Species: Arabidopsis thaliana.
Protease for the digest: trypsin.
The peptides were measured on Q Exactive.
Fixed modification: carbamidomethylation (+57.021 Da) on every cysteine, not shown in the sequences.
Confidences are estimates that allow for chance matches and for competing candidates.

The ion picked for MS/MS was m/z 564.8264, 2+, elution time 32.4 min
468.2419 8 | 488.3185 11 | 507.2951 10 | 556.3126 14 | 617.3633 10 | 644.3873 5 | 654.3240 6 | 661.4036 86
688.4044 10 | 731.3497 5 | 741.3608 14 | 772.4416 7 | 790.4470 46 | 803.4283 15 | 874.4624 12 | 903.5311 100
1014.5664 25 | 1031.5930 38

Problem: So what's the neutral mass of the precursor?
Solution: 1127.638 Da, from (m/z − 1.00728) × 2.

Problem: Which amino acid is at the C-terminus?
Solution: R, arginine.

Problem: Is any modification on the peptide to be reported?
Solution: None to report.

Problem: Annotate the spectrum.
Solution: b4 (468.24), y8-H2O++ (507.30), p-NH3++ (556.31), y5 (661.40), y6-H2O (772.44), y6 (790.45), y7 (903.53), y8-NH3 (1014.57), y8 (1031.59)

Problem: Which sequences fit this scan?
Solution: PQIEPIIYR (secure)

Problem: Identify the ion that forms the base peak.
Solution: That's y7 at m/z 903.5311, in other words the last 7 residues (IEPIIYR), charge 1+.

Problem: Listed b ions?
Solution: b4.

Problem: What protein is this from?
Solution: Protein ACTIVITY OF BC1 COMPLEX KINASE 1, chloroplastic (ABC1K1, Q8RWG1), residues 269 to 277 (other genes whose proteins hold it: 3).